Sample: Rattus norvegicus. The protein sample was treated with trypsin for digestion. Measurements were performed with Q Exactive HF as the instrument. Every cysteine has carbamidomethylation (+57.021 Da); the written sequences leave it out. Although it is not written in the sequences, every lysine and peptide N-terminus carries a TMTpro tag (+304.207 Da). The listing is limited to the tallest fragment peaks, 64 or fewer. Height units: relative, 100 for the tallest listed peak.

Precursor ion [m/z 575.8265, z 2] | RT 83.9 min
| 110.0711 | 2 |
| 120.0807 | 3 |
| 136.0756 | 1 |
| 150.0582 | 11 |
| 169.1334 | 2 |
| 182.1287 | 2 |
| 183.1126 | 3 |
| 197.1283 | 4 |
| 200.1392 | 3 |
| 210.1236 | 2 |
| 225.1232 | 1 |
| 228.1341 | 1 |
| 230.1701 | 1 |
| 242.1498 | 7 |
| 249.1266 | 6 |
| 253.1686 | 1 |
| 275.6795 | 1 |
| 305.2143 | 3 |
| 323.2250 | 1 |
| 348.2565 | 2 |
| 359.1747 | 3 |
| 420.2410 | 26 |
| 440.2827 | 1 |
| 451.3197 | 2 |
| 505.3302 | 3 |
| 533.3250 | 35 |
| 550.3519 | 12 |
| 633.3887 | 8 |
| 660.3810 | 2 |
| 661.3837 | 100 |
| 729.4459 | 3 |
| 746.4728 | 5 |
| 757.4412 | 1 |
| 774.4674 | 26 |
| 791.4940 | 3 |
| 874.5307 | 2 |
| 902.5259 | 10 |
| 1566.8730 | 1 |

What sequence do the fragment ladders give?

The precursor m/z of 575.8265 at charge 2+ translates to a neutral mass of 1149.638 Da.

b ladder, starting at 1.007 for a proton, read from the N-terminus:
b1 420.2410: +419.2337 = D with the terminal +304.21
b2 533.3250: +113.0840 = L/I
b3 661.3837: +128.0587 = Q
b4 774.4674: +113.0837 = L/I
b5 902.5259: +128.0585 = Q
The last b ion falls 230.11 short of MH+ minus water, which corresponds to a gap (could be E + T, or M + V, in either order)

Result: DLQLQ(230.11 Da), incomplete where a mass is shown. Any L could be I.

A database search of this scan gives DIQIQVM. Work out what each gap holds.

- VM: calculated 230.109, observed 230.11
Its calculated mass is 1149.639 Da, and the precursor gives 1149.638.

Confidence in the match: confident
Peak assignments:
* 661.3837 = b3
* 533.3250 = b2
* 774.4674 = b4
* 420.2410 = b1
* 150.0582 = y1
* 902.5259 = b5
* 633.3887 = a3
* 242.1498 = internal IQ
* 249.1266 = y2
* 746.4728 = a4
* 200.1392 = internal QV-CO
* 505.3302 = a2
* 359.1747 = y3-H2O
* 305.2143 = whole tag
* 874.5307 = a5
* 228.1341 = internal QV
* 757.4412 = b4-NH3